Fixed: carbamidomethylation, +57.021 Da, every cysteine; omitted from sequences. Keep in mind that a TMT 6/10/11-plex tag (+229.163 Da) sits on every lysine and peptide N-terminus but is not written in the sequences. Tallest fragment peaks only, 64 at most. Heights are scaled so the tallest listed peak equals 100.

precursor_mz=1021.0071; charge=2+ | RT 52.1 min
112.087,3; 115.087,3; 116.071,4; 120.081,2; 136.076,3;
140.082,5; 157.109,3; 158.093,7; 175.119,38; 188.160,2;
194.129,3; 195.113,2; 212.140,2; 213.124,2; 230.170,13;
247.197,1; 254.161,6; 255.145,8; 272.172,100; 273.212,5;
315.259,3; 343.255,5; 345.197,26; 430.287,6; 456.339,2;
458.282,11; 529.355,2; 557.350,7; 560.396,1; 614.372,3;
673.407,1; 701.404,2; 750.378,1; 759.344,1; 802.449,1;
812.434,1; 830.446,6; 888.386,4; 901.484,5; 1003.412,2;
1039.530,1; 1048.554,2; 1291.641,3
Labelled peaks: 175.119 (y1 +R), 272.172 (y2 +P), 750.378 (y6), 345.197 (b1 +D), 458.282 (b2 +I), 557.350 (b3 +V), 614.372 (b4 +G), 701.404 (b5 +S), 830.446 (b6 +E), 901.484 (b7 +A), 1048.554 (b8 +F), 1291.641 (b10 +QD), 157.109 (y1-H2O), 158.093 (y1-NH3), 254.161 (y2-H2O), 255.145 (y2-NH3), 812.434 (b6-H2O), 430.287 (a2), 529.355 (a3), 673.407 (a5), 802.449 (a6), 112.087 (R-NH3 immonium), 120.081 (F immonium), 136.076 (Y immonium), 230.170 (cleaved tag)
Candidates: {"DIVGSEAFQDYVTDPR": 0.99}
Modified residues: only the fixed ones | Chemical formula: C87[13C]4H138N21[15N]O31 | Mass error: -0.3 ppm | Share of listed intensity explained: 84% | Bond coverage: 11 of 15 | Source protein: Ryanodine receptor 1 (Ryr1, E9PZQ0) | Protein positions: 4073-4088 | Protein's organism: Mus musculus | Measured neutral mass: 2040.000 Da | Residues the ladder does not order: Q9-D10, Y11-D14

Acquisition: The analysed material came from Mus musculus. Digestion: trypsin. Peptides were fragmented with HCD and the spectra were recorded on Q Exactive.